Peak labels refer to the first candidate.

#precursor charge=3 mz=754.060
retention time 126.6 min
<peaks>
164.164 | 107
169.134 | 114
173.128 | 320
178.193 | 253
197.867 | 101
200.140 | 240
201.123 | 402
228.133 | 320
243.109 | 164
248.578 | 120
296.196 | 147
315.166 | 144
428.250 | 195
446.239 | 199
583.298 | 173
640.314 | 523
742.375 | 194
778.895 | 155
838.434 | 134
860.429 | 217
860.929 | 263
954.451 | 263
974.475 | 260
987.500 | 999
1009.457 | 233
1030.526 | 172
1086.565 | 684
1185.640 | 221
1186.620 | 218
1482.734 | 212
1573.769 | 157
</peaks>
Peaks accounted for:
a2 173.128
internal LN-CO 200.140
b2 201.123
internal LN 228.133
internal NQ 243.109
b3-H2O 296.196
y4-NH3 315.166
b4 428.250
y5 446.239
y6 583.298
y7 640.314
y15^2 778.895
y16^2 860.429
y16^2 isotope 860.929
y10 987.500
y19^2 1030.526
y11 1086.565
y12 1185.640
Hits:
1) LSLNLYENQVVSFLGHNGAGK (99%)
Chemical formula: C101H158N28O31
Monoisotopic mass: 2259.1648 Da
Share of listed intensity explained: 70%
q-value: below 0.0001
From protein: ATP-binding cassette sub-family A member 2 (ABCA2, Q9BZC7)
Residues: 1010-1030
Measured neutral mass: 2259.158 Da

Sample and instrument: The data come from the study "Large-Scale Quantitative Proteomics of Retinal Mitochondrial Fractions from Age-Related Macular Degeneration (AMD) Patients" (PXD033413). Material from Homo sapiens was analysed. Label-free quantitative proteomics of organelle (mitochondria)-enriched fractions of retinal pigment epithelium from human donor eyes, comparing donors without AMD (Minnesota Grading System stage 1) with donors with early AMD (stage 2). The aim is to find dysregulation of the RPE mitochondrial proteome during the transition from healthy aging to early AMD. Conditions of this sample: material: retinal pigment epithelium, organelle-enriched fraction; clinical group: early AMD (Minnesota Grading System stage 2). Proteins were cut into peptides with trypsin. The mass spectrometer used for acquisition was Orbitrap Fusion Lumos.